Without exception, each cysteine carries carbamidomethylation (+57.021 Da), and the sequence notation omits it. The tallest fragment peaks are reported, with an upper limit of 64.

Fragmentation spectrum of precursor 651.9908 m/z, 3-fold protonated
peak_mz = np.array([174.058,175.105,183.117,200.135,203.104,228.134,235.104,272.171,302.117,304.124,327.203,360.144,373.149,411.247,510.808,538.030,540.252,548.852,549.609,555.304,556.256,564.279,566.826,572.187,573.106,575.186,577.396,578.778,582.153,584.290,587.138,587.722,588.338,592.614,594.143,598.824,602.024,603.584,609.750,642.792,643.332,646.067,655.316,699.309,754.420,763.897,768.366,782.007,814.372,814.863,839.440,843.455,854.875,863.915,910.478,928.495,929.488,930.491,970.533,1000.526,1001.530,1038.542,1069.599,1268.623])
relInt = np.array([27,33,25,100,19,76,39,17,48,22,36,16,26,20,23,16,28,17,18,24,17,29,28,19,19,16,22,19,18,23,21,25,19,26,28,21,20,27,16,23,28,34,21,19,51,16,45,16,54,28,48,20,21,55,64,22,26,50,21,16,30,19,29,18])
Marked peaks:
y3 +HVR: 411.247
y5 +DE: 655.316
y7 +AI: 839.440
y8 +A: 910.478
y9 +Q: 1038.542
y11 +ET: 1268.623
y15^2: 863.915
b2 +NL: 228.134
b3 +V: 327.203
Top hit: NLVTEEETQAAIDEHVR
Match probability: 0.99
Elemental formula: C81H132N24O32 | Monoisotopic mass: 1952.9439 Da | Precursor mass error: +3.4 ppm | Explained intensity: 20% | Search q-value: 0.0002 | Species: Toxoplasma gondii | Order not shown by the fragments: N1-L2, T4-E6, E7-T8, A11-I12, D13-E14, H15-R17

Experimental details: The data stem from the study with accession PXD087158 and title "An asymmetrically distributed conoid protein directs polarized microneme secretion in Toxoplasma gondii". The origin of the sample is Toxoplasma gondii ME49. Proximity-labelling proteomics in Toxoplasma gondii to map protein neighbourhoods of the inner conoid. CF5-TurboID samples were compared with cytosolic TurboID controls, and N- and C-terminal ICAT TurboID fusions were compared with matching controls, with two to three biological replicates each. Sample details: extract: streptavidin enrichment of biotinylated proteins, in-gel tryptic digest. Peptides were produced with trypsin as the protease.